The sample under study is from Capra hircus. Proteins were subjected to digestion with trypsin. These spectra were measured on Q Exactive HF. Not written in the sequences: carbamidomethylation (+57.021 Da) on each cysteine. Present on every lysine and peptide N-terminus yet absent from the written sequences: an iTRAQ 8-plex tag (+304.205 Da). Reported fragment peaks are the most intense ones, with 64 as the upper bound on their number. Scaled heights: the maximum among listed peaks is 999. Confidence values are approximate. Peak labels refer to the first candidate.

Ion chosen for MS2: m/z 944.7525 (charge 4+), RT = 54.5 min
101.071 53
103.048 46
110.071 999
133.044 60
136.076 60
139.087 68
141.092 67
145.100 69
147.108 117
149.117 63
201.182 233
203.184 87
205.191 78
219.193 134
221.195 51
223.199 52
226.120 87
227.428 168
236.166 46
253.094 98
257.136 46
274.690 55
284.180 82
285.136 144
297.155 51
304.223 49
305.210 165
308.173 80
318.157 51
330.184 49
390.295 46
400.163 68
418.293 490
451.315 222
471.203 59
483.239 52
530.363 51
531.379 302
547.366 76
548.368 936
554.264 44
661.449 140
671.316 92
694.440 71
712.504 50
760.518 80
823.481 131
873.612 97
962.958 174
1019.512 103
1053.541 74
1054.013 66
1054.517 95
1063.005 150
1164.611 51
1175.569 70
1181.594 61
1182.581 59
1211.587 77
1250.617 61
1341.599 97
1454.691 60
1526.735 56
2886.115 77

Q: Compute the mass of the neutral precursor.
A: Subtract 1.00728 from the m/z and multiply the result by 4: 3774.981 Da.

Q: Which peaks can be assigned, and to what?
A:
  451.32 y1
  548.37 y2
  274.69 y2^2
  661.45 y3
  760.52 y4
  873.61 y5
  418.29 b1
  531.38 b2
  694.44 b3
  823.48 b4
  1053.54 b6
  1181.59 b7
  1341.60 b8
  1454.69 b9
  962.96 b13^2
  1019.51 b14^2
  1063.01 b15^2
  1175.57 b17^2
  1054.01 b15-H2O^2
  1054.52 b15-NH3^2
  1250.62 b19-H2O^2
  390.30 a1
  226.12 internal PQ
  253.09 internal HD
  297.16 internal PQA
  101.07 imm(Q)
  110.07 imm(H)
  133.04 imm(C(cam))
  136.08 imm(Y)
  305.21 tag ion

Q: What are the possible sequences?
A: IIYEDDQCLAFHDISPQAPTHFLVIPK (99%)